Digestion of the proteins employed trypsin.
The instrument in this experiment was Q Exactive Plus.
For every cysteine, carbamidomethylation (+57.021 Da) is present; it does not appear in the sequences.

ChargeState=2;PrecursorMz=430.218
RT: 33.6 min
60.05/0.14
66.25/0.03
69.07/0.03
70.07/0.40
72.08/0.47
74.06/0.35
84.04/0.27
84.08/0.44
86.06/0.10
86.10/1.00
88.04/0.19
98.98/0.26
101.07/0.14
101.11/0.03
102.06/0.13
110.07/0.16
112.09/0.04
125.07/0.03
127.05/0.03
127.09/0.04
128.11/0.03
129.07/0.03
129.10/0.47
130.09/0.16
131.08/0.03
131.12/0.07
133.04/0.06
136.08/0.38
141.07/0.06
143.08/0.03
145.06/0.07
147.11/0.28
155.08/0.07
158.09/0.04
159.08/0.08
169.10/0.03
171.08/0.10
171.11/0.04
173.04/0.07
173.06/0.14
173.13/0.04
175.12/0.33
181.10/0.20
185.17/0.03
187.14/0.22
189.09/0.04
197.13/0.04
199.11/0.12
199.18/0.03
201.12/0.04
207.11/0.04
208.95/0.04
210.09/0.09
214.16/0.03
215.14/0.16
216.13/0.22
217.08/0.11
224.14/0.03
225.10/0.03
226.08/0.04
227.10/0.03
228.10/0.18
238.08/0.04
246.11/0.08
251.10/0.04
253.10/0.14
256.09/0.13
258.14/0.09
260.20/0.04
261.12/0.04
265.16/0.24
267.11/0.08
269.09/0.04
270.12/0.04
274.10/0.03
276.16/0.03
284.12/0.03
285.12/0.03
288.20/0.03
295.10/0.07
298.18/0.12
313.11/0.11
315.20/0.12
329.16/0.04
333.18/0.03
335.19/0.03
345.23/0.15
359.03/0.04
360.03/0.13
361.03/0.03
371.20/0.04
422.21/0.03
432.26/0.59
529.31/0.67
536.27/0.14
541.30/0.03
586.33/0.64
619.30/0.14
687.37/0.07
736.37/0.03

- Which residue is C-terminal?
  Arginine, R.

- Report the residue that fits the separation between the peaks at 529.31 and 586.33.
  The spacing of 57.02 matches glycine (G), whose residue mass is 57.02.

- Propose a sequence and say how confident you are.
  DGTGPSGLR - 99%

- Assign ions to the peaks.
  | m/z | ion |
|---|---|
| 175.12 | y1 |
| 288.20 | y2 |
| 345.23 | y3 |
| 432.26 | y4 |
| 529.31 | y5 |
| 265.16 | y5++ |
| 586.33 | y6 |
| 687.37 | y7 |
| 173.06 | b2 |
| 274.10 | b3 |
| 158.09 | y1-NH3 |
| 335.19 | y7-H2O++ |
| 256.09 | b3-H2O |
| 313.11 | b4-H2O |
| 88.04 | a1 |
| 145.06 | a2 |
| 246.11 | a3 |
| 258.14 | int. SGL |
| 60.05 | imm(S) |
| 70.07 | imm(P) |
| 74.06 | imm(T) |
| 86.10 | imm(L/I) |
| 112.09 | imm(R-NH3) |

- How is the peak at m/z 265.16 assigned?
  The annotation at m/z 265.16 is y5++, which stands for the last 5 residues (PSGLR), charge 2+.

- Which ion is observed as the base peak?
  m/z 86.10 represents imm(L/I), namely the immonium ion of leucine or isoleucine.

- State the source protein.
  Phagosome assembly factor 1 (Phaf1, Q922R1), residues 206 to 214.

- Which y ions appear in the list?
  y1, y2, y3, y4, y5, y6 and y7.